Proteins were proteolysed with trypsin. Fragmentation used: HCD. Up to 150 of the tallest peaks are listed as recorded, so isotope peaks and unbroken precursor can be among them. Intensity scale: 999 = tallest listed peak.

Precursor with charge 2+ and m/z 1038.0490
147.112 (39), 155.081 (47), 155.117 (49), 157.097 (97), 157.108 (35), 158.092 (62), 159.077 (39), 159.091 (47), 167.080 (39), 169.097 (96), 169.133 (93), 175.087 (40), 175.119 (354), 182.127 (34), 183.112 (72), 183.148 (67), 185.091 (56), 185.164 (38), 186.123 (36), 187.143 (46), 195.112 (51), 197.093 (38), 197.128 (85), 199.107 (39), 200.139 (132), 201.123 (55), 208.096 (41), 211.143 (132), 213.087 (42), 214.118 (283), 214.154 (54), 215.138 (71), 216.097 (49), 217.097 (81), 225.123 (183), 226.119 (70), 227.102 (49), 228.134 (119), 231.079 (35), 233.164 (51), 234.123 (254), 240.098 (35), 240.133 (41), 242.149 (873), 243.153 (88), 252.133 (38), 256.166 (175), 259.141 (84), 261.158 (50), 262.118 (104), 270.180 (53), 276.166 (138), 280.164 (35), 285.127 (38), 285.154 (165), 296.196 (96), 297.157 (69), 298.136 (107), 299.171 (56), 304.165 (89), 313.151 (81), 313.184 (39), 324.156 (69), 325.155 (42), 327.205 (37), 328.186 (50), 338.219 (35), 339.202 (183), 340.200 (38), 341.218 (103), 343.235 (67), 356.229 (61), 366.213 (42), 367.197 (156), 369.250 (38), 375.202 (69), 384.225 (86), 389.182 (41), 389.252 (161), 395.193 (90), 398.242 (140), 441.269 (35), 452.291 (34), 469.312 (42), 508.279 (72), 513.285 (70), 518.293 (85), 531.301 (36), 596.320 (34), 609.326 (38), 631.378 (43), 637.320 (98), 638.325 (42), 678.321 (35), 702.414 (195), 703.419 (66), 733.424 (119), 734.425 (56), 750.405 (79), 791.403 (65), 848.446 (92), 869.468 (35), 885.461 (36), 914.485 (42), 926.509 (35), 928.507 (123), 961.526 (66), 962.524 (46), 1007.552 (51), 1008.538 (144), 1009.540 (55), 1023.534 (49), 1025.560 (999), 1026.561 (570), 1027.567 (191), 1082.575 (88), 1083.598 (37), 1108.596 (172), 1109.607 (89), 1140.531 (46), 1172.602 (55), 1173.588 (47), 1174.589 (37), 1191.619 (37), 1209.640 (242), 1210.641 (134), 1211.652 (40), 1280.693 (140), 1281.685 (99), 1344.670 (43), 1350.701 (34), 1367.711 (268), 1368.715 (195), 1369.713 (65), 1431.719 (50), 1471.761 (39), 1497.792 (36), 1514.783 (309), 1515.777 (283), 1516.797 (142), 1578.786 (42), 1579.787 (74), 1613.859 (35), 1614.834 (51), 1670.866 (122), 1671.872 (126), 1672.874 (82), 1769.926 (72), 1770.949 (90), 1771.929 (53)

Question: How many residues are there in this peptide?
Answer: Length: 19 residues.

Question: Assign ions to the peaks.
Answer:
| m/z | ion |
|---|---|
| 175.119 | y1 |
| 276.166 | y2 |
| 389.252 | y3 |
| 518.293 | y4 |
| 631.378 | y5 |
| 702.414 | y6 |
| 928.507 | y8 |
| 1025.560 | y9 |
| 513.285 | y9^2+ |
| 1172.602 | y10 |
| 637.320 | y11^2+ |
| 1344.670 | y12 |
| 1431.719 | y13 |
| 1578.786 | y14 |
| 242.149 | b2 |
| 341.218 | b3 |
| 398.242 | b4 |
| 157.108 | y1-18 |
| 158.092 | y1-17 |
| 259.141 | y2-17 |
| 1007.552 | y9-18 |
| 1008.538 | y9-17 |
| 1108.596 | y10-64 |
| 1209.640 | y11-64 |
| 1280.693 | y12-64 |
| 1367.711 | y13-64 |
| 1514.783 | y14-64 |
| 1613.859 | y15-64 |
| 1670.866 | y16-64 |
| 225.123 | b2-17 |
| 214.154 | a2 |
| 256.166 | internal VGV |
| 285.154 | internal QVG |
| 304.165 | internal GVF |
| 324.156 | internal PPE |
| 384.225 | internal QVGV |
| 395.193 | internal PPEA |
| 508.279 | internal PPEAL |
| 243.153 | b2 iso1 |
| 703.419 | y6 iso1 |
| 1009.540 | y9-17 iso1 |
| 1026.561 | y9 iso1 |
| 1027.567 | y9 iso2 |
| 1109.607 | y10-64 iso1 |
| 1210.641 | y11-64 iso1 |
| 1211.652 | y11-64 iso2 |
| 1368.715 | y13-64 iso1 |
| 1369.713 | y13-64 iso2 |
| 1515.777 | y14-64 iso1 |
| 1579.787 | y14 iso1 |
| 1671.872 | y16-64 iso1 |
| 1672.874 | y16-64 iso2 |

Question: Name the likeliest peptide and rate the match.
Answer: IQVGVFSATM[+15.9949]PPEALEITR, 99%